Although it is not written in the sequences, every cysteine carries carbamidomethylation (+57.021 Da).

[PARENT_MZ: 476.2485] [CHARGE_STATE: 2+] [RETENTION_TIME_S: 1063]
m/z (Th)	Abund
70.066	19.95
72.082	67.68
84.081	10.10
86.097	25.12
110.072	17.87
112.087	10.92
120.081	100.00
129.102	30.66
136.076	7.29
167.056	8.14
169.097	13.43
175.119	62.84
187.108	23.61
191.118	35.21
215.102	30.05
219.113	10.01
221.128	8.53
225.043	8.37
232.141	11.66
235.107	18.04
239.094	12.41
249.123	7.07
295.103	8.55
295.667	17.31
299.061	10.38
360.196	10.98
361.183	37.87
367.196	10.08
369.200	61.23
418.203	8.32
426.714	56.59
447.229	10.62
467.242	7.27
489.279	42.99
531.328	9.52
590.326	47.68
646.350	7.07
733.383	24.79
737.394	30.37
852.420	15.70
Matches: {"VDFTKADR": "firm, 99%"}
Mods: none; Error: +0.3 ppm; Matched intensity: 69%; Bond coverage: 6 of 7; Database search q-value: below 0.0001; Precursor neutral mass: 950.482 Da; Order not fixed by the main ion series: A6-D7
Annotated peaks: [(175.119, "y1+"), (361.183, "y3+"), (489.279, "y4+"), (590.326, "y5+"), (295.667, "y5++"), (737.394, "y6+"), (369.200, "y6++"), (852.420, "y7+"), (426.714, "y7++"), (215.102, "b2+"), (360.196, "y6-H2O++"), (418.203, "y7-NH3++"), (187.108, "a2+"), (467.242, "prec-H2O++"), (221.128, "int FT-CO"), (249.123, "int FT"), (72.082, "Imm-V"), (84.081, "Imm-K-NH3"), (112.087, "Imm-R-NH3"), (120.081, "Imm-F")]

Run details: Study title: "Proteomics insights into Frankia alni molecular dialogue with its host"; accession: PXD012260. Derived from Frankia alni ACN14a. The sample: strain: ACN14a. The digesting enzyme was trypsin. Data acquired on Q Exactive.